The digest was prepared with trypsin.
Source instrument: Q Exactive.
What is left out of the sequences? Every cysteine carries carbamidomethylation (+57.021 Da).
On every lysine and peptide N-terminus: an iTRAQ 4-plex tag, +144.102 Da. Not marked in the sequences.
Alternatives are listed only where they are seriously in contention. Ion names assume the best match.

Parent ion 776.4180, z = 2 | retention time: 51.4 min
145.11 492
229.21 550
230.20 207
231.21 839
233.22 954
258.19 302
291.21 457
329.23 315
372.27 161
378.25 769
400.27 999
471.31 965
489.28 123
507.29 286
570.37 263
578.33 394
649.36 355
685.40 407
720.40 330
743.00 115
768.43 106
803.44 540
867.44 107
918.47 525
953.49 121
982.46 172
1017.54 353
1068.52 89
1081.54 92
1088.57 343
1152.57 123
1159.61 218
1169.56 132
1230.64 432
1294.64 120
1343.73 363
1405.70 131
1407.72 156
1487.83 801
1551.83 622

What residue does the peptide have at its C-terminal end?
It is lysine (K).

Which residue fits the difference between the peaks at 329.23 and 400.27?
The step is 71.04; alanine (A) has residue mass 71.04 and matches it.

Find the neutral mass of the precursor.
Computed: 1550.821 Da. Method: (m/z − 1.00728) × 2.

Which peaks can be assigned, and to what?
145.11,tag ion
230.20,a1
258.19,b1
291.21,y1
329.23,b2
372.27,a3
378.25,y2
400.27,b3
471.31,b4
489.28,y3-18
507.29,y3
570.37,b5
578.33,y4
649.36,y5
685.40,b6
720.40,y6
768.43,b7-64
803.44,y7-64
867.44,y7
918.47,y8-64
982.46,y8
1017.54,y9-64
1088.57,y10-64
1152.57,y10
1159.61,y11-64
1230.64,y12-64
1294.64,y12
1551.83,precursor

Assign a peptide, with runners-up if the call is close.
LAAAVDM[Oxidation]AAAESK, 99%

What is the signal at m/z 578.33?
m/z 578.33 represents y4, namely the last 4 residues (AESK), charge 1+.